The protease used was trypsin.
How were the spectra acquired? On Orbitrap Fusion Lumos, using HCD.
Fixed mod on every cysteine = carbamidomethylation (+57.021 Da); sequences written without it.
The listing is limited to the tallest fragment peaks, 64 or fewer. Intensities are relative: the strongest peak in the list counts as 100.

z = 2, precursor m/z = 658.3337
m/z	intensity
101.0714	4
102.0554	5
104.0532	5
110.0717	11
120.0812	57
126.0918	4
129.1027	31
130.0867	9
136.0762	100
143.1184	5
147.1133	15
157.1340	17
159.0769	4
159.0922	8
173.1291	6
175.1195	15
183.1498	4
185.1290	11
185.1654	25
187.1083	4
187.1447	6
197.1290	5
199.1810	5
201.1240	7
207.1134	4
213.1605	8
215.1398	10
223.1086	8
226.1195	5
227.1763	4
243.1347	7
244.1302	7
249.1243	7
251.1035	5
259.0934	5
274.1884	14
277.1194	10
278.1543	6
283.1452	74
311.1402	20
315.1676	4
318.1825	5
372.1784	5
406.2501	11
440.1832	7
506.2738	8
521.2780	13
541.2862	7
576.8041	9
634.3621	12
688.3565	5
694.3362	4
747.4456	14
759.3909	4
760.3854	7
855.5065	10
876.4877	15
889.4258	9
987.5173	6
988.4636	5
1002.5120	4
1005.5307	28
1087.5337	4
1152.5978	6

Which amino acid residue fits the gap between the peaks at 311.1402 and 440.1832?
The separation is 129.0430, consistent with glutamate (E) at residue mass 129.0426.

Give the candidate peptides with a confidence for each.
YFEELIDKMK
Estimated confidence: 99%
Alternatives: none close

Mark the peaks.
Y immonium at 136.0762, a2 at 283.1452, F immonium at 120.0812, y1-H2O at 129.1027, y8 at 1005.5307, b2 at 311.1402, y1 at 147.1133, y7 at 876.4877, y6 at 747.4456, y4 at 521.2780, y5 at 634.3621, y3 at 406.2501, int. FE at 277.1194, int. EL-CO at 215.1398, y9^2 at 576.8041, y1-NH3 at 130.0867, int. FE-CO at 249.1243, b3 at 440.1832, int. EL at 243.1347, int. DK at 244.1302, y8-H2O at 987.5173, y2 at 278.1543, y9 at 1152.5978, E immonium at 102.0554, int. EE at 259.0934, int. EEL at 372.1784, int. LI-CO at 199.1810, M immonium at 104.0532, int. LI at 227.1763
Probable co-eluting peptide: LASYADVYVNDAFGTAHR (3+, m/z 657.32): y1 at 175.1195, b2 at 185.1290, y5 at 541.2862, y6 at 688.3565, y7 at 759.3909, y9 at 988.4636, y10 at 1087.5337